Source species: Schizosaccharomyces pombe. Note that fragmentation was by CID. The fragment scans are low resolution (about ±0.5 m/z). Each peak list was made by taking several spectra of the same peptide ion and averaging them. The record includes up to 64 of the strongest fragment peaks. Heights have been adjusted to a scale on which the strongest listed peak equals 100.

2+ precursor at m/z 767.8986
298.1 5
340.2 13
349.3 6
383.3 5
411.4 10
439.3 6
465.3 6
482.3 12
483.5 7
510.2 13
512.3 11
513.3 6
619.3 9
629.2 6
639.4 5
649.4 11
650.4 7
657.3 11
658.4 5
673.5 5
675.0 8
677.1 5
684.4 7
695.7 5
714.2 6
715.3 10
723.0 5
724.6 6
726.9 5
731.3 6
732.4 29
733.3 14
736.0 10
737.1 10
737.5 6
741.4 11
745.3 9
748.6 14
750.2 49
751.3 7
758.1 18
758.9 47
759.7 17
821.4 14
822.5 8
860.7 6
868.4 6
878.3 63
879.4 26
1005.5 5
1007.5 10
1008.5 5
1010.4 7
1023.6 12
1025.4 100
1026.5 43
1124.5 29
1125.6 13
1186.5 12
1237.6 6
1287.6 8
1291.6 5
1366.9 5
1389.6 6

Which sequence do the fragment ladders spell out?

The precursor ion at m/z 767.8986 carries charge 2+, so its neutral mass is 1533.783 Da.

y series, read from the C-terminus, starting from water plus a proton (19.018):
y ion 349.3: +330.3 = unidentified residues
y ion 512.3: +163.0 = Y
y ion 649.4: +137.1 = H
y ion 750.2: +100.8 = T
y ion 821.4: +71.2 = A
y ion 878.3: +56.9 = G
y ion 1025.4: +147.1 = F
y ion 1124.5: +99.1 = V
y ion 1237.6: +113.1 = L/I
MH+ - last y ion: 297.2 = unidentified residues

b ions read from the N-terminal end; the starting point is a proton (1.007):
b ion 298.1: +297.1 = unidentified residues
b ion 510.2: +212.1 = a gap that may be D + P, or L/I + V (this step gives no order)
b ion 657.3: +147.1 = F
b ion 714.2: +56.9 = G
b ion 1023.6: +309.4 = unidentified residues
b ion 1186.5: +162.9 = Y
b ion 1287.6: +101.1 = T
What is left from the last b ion to MH+ less water: 229.2 = a gap that may be D + N, or K/Q + T (this step gives no order)

Combined: <gap 297.1>LVFGATHYT<gap 229.2>. These steps give only the mass of each gap. L stands for leucine or isoleucine, which have the same mass.

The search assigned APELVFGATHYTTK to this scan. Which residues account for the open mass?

297.1 Da is APE, whose residues add up to 297.132.
229.2 Da is TK, whose residues add up to 229.143.
The peptide's calculated mass is 1533.783 Da.

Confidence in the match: very strong
Peak labels:
* 298.1 = b3
* 349.3 = y3
* 383.3 = a4
* 411.4 = y7(2+) or b4
* 482.3 = a5
* 510.2 = b5
* 512.3 = y4
* 619.3 = y11(2+)
* 629.2 = a6
* 639.4 = b6-H2O
* 649.4 = y5
* 657.3 = b6
* 658.4 = b6+i
* 675.0 = y12-H2O(2+)
* 714.2 = b7
* 732.4 = y13(2+) or y6-H2O
* 750.2 = y6
* 751.3 = y6+i
* 758.9 = precursor-H2O(2+)
* 821.4 = y7
* 822.5 = y7+i
* 868.4 = b9-H2O
* 878.3 = y8
* 879.4 = y8+i
* 1005.5 = b10-H2O
* 1007.5 = y9-H2O
* 1023.6 = b10
* 1025.4 = y9
* 1026.5 = y9+i
* 1124.5 = y10
* 1125.6 = y10+i
* 1186.5 = b11
* 1237.6 = y11
* 1287.6 = b12